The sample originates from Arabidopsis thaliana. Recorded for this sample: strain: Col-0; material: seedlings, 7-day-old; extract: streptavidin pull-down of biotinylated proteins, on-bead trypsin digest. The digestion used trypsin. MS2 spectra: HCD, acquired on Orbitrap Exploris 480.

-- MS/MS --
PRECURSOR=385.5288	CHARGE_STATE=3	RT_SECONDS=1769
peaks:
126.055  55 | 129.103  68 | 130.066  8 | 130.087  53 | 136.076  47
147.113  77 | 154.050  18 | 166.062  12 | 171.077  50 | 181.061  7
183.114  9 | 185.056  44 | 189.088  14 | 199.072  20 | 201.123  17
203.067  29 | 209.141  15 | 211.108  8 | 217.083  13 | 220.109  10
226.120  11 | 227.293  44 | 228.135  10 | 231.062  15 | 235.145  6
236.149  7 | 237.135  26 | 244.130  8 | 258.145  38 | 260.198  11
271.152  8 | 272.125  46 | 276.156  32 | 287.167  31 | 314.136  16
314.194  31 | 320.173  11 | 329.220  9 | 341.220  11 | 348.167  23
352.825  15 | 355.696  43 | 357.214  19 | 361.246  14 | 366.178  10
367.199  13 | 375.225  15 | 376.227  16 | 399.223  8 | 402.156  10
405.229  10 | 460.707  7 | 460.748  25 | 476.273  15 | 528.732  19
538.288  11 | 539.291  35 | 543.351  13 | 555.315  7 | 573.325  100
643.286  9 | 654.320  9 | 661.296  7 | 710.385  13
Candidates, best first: {"ESEVHPDTLK": 0.99}
Mods: none | Theoretical neutral mass: 1153.5615 Da | Precursor mass error: +2.6 ppm | Matched intensity: 40% | Cleavages seen: 8 of 9 | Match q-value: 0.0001
Annotated peaks:
147.113,y(1)
260.198,y(2)
361.246,y(3)
476.273,y(4)
573.325,y(5)
287.167,y(5)²⁺
710.385,y(6)
355.696,y(6)²⁺
405.229,y(7)²⁺
217.083,b(2)
129.103,y(1)-H2O
130.087,y(1)-NH3
555.315,y(5)-H2O
460.748,y(8)-H2O²⁺
199.072,b(2)-H2O
661.296,b(6)-H2O
189.088,a(2)
314.136,PDT internal
348.167,EVH-H2O internal
366.178,EVH internal